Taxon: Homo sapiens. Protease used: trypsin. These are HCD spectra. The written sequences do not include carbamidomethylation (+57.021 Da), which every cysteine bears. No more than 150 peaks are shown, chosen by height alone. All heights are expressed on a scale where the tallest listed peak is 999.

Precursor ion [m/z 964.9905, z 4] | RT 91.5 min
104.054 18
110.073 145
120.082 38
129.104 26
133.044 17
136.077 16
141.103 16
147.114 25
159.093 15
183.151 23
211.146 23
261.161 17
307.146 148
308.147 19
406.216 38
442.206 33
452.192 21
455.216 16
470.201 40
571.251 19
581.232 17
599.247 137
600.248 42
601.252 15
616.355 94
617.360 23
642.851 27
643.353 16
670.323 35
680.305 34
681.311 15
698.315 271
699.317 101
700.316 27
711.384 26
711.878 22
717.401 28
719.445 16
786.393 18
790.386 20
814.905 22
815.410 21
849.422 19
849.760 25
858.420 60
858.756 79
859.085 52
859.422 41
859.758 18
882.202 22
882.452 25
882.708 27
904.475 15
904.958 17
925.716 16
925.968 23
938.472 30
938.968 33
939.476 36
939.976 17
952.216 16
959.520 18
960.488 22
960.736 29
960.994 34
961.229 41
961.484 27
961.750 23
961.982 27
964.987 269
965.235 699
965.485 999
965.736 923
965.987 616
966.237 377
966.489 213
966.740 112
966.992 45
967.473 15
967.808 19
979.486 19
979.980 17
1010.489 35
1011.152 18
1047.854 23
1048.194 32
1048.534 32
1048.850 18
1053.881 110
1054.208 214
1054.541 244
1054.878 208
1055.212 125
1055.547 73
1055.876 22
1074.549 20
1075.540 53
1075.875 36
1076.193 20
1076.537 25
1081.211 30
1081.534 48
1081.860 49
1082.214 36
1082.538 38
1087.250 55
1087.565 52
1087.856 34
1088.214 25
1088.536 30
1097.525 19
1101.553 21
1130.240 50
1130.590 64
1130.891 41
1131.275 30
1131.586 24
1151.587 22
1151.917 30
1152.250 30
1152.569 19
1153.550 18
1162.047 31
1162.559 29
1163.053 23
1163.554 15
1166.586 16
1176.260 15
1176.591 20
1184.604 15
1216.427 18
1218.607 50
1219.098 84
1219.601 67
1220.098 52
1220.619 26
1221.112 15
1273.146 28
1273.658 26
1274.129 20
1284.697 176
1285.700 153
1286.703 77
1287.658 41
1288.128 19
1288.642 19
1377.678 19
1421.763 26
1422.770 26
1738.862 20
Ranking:
- SASSHEVPPGSPREPLPTMFSMLHPLDEITPLVCK (confidence 90%)
Molecular formula: C170H270N44O52S3
Explained intensity: 63%
Cleavages seen: 15 of 34
Taxon: Homo sapiens
Neutral mass: 3855.933 Da
Order not fixed by the main ion series: S1-H5, P8-L16, P17-M19, F20-M22, P25-L26, E28-I29, P31-L32
Labelled peaks: 104.054 (immonium M), 110.073 (immonium H), 120.082 (immonium F), 129.104 (y1-18), 133.044 (immonium C(cam)), 147.114 (y1), 183.151 (int PL-28), 211.146 (int PL), 307.146 (y2), 308.147 (y2 M+1), 406.216 (y3), 442.206 (a5), 452.192 (b5-18), 455.216 (int PLDE), 470.201 (b5), 571.251 (a6), 581.232 (b6-18), 599.247 (b6), 600.248 (b6 M+1), 601.252 (b6 M+2), 616.355 (y5), 617.360 (y5 M+1), 642.851 (y11(2+)), 643.353 (y11(2+) M+1), 670.323 (a7), 680.305 (b7-18), 681.311 (b7-18 M+1), 698.315 (b7), 699.317 (b7 M+1), 700.316 (b7 M+2), 711.384 (y12(2+)), 717.401 (y6), 814.905 (b16(2+)), 815.410 (b16(2+) M+1), 858.420 (b24(3+)), 858.756 (b24(3+) M+1), 859.085 (b24(3+) M+2), 859.422 (b24(3+) M+3), 904.958 (b18-18(2+)), 959.520 (y8), 960.488 (parent-18(4+)), 960.736 (parent-17(4+)), 960.994 (parent-17(4+) M+1), 964.987 (parent(4+)), 965.235 (parent(4+) M+1), 965.485 (parent(4+) M+2), 965.736 (parent(4+) M+3), 979.486 (b19(2+)), 979.980 (b19(2+) M+1), 1053.881 (y28(3+)), 1054.208 (y28(3+) M+1), 1054.541 (y28(3+) M+2), 1054.878 (y28(3+) M+3), 1074.549 (y9), 1081.211 (b30(3+)), 1153.550 (b22-17(2+)), 1162.047 (b22(2+)), 1162.559 (b22(2+) M+1), 1163.053 (b22(2+) M+2), 1163.554 (b22(2+) M+3), 1218.607 (b23(2+)), 1284.697 (y11), 1285.700 (y11 M+1), 1286.703 (y11 M+2), 1421.763 (y12), 1422.770 (y12 M+1)